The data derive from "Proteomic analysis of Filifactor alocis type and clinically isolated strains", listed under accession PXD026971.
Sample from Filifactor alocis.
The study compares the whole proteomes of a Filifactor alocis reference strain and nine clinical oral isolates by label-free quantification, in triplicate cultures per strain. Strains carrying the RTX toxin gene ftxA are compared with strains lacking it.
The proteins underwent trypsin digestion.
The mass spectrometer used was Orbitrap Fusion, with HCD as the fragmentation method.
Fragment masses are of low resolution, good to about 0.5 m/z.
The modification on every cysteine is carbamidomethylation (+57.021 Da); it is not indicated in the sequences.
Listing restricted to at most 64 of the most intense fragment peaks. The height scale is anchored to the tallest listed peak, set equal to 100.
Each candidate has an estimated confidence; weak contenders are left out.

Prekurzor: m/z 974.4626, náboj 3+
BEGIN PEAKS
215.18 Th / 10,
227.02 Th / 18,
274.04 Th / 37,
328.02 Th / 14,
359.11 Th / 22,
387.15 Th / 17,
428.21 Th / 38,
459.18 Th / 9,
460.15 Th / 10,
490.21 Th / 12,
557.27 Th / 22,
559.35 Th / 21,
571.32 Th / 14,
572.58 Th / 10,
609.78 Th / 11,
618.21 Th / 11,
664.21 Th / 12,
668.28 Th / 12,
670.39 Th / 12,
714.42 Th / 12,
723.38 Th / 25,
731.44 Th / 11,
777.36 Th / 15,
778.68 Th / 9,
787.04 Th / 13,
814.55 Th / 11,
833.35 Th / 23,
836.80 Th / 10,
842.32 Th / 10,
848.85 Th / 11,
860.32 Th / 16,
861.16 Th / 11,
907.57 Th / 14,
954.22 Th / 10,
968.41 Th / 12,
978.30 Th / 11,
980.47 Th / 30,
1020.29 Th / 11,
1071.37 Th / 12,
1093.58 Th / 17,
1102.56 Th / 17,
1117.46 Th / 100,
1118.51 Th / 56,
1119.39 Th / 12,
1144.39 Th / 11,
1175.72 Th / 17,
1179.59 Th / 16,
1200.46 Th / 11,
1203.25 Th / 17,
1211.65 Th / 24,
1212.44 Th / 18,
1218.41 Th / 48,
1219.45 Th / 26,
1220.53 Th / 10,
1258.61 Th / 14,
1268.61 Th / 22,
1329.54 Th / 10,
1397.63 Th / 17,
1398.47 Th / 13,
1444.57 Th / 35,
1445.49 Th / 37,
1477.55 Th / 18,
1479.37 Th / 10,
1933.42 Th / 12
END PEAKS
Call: TGDILAM[+15.9949]AAKPDYNPETPNELYYYR
Confidence: very high
PTMs: oxidation on M7 | Calculated monoisotopic mass: 2920.3589 Da | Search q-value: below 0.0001 | Protein match: Stage V sporulation protein D (HMPREF0389_00303, D6GRU7) | Location: 271-295 | Order not fixed by the main ion series: T1-D3, K10-N14, P15-E16, N19-E20, Y22-R25
Assigned peaks:
  664.21 y4
  777.36 y5 +L
  1020.29 y7 +NE
  1117.46 y8 +P
  559.35 y8²⁺
  1218.41 y9 +T
  609.78 y9²⁺
  1444.57 y11 +PE
  1102.56 y18²⁺
  1211.65 y20²⁺ +AM[+15.9949]
  274.04 b3 +TGD
  387.15 b4 +I
  571.32 b6 +LA
  860.32 b9 +M[+15.9949]AA
  1477.55 b14
  1329.54 y10-H2O
  1093.58 y18-H2O²⁺
  842.32 b9-H2O
  359.11 a4
  1200.46 b12 or y9-H2O
  968.41 precursor-H2O³⁺
  861.16 b9 isotope
  1118.51 y8 isotope
  1219.45 y9 isotope
  1445.49 y11 isotope